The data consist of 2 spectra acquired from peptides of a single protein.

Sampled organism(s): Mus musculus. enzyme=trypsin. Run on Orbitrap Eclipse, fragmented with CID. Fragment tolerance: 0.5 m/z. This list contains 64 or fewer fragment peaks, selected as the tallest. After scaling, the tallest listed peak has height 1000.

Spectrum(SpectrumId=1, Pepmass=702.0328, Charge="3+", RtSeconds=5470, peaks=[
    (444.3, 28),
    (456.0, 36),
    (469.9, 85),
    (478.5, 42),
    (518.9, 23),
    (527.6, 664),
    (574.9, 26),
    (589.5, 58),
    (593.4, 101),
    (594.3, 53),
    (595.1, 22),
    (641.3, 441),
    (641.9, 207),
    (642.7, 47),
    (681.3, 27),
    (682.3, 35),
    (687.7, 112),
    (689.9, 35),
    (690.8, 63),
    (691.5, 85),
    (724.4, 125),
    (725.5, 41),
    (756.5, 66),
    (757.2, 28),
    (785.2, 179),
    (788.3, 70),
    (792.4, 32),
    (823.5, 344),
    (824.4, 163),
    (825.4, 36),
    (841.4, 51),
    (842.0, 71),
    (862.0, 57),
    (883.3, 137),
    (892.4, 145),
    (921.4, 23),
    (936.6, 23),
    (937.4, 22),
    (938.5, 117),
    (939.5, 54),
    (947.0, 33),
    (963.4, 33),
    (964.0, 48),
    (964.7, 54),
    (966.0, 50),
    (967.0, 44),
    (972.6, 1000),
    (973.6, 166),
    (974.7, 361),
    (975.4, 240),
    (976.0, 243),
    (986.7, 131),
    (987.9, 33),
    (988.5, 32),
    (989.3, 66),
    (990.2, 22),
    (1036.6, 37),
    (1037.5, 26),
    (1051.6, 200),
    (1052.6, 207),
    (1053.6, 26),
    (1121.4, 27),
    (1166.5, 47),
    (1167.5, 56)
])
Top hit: [+304.2071]-RYGQEDIDVMGLTFR
Assignment confidence: confident, 99%
Fragment ions: y5 593.4, y6 724.4, y7 823.5, y9 1051.6, b3 681.3, b6++ 527.6, b8++ 641.3, b10++ 756.5, b11++ 785.2, b12++ 841.4, b13++ 892.4, b4-NH3 792.4, b6-NH3 1036.6, y8++ or b5++ 469.9, y8 or b5 938.5, y5 isotope 594.3, y6 isotope 725.5, y7 isotope 824.4, b6-NH3 isotope 1037.5

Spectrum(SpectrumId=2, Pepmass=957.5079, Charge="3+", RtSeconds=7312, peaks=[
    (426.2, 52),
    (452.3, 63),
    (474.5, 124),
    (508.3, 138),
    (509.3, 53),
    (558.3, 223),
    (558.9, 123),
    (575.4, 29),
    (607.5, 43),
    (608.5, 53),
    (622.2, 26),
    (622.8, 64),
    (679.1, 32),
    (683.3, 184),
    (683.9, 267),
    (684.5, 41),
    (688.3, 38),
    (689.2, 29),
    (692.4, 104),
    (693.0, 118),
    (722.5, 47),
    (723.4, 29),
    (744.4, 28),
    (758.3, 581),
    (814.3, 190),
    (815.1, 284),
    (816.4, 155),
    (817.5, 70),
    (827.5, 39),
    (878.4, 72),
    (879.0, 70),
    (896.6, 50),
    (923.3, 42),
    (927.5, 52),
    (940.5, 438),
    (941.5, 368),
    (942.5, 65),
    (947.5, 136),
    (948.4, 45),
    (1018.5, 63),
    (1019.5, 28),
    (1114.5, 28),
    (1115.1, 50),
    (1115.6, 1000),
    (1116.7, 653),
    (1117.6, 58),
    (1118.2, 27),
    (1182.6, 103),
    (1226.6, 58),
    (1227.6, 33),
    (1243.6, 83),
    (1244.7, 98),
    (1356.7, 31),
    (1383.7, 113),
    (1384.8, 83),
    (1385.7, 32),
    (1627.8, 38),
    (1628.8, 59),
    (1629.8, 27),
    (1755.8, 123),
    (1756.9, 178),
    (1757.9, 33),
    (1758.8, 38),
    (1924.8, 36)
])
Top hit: [+304.2071]-FPDYLPC[+57.0215]SVMLQPAPQDVGK[+304.2071]
Assignment confidence: confident, 99%
Fragment ions: y2 508.3, y3 607.5, y4 722.5, y6 947.5, y6++ 474.5, y7 1018.5, y8 1115.6, y8++ 558.3, y9 1243.6, y9++ 622.2, y10 1356.7, y10++ 679.1, y11++ 744.4, b1 452.3, b4 827.5, b5 940.5, b9 1383.7, b9++ 692.4, b10++ 758.3, b11 1627.8, b11++ 814.3, b12 1755.8, b12++ 878.4, y9-NH3 1226.6, y2 isotope 509.3, y6 isotope 948.4, y8 isotope 1116.7, y9-NH3 isotope 1227.6, b9 isotope 1384.8

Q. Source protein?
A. S-arrestin (Sag, P20443).

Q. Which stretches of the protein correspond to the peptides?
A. RYGQEDIDVMGLTFR (67-81), FPDYLPCSVMLQPAPQDVGK (123-142).

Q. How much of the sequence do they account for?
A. 35 of its 403 residues (9%).